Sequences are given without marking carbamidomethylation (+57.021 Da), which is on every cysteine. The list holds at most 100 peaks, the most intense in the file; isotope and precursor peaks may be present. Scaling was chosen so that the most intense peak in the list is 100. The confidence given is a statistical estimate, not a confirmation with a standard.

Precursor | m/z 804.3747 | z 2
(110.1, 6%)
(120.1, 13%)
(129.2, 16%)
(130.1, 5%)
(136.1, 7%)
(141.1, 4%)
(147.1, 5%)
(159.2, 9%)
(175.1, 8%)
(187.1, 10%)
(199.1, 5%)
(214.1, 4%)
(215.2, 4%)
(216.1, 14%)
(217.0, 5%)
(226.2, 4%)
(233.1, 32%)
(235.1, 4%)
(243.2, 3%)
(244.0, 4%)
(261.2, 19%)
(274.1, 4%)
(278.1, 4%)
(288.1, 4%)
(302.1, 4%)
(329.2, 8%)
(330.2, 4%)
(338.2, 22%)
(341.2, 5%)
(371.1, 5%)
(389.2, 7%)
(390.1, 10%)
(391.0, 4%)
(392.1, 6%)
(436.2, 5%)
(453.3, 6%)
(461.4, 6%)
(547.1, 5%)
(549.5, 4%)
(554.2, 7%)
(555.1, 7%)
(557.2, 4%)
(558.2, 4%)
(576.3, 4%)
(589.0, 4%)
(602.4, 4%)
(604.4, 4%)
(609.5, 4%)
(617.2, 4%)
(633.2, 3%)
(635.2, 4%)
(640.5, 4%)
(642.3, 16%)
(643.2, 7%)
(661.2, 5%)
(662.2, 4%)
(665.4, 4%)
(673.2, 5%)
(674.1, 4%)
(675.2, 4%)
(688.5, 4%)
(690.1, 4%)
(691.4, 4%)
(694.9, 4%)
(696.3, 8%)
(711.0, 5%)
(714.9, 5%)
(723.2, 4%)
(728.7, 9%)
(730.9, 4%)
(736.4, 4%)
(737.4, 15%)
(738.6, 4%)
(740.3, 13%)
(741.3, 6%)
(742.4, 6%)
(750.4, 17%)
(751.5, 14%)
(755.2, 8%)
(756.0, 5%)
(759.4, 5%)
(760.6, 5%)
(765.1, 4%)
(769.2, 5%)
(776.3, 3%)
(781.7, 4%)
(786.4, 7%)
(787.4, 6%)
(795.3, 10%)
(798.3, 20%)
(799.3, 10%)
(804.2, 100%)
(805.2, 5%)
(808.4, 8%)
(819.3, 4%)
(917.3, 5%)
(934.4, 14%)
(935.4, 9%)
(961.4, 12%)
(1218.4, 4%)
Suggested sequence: FLEADAYGVSYNMK (0.99)
Calculated monoisotopic mass: 1606.7337 Da; Precursor mass error: +0.7 ppm; Matched intensity: 25%; Backbone bonds with an ion: 12 of 13; Observed mass: 1606.735 Da
Assignments:
- y_1, 147.1
- y_2, 278.1
- y_3, 392.1
- y_4, 555.1
- y_5, 642.3
- y_6, 741.3
- y_7, 798.3
- y_8, 961.4
- y_11, 1218.4
- y_13²⁺, 730.9
- b_2, 261.2
- b_3, 390.1
- b_5, 576.3
- b_2-H2O, 243.2
- b_5-H2O, 558.2
- a_2, 233.1
- p-H2O²⁺, 795.3
- imm(Y), 136.1
- b_3 13C, 391.0
- y_5 13C, 643.2
- y_7 13C, 799.3

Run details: Digestion was done with trypsin. Fragmentation | HCD. Expect fragment mass errors of up to 0.5 m/z.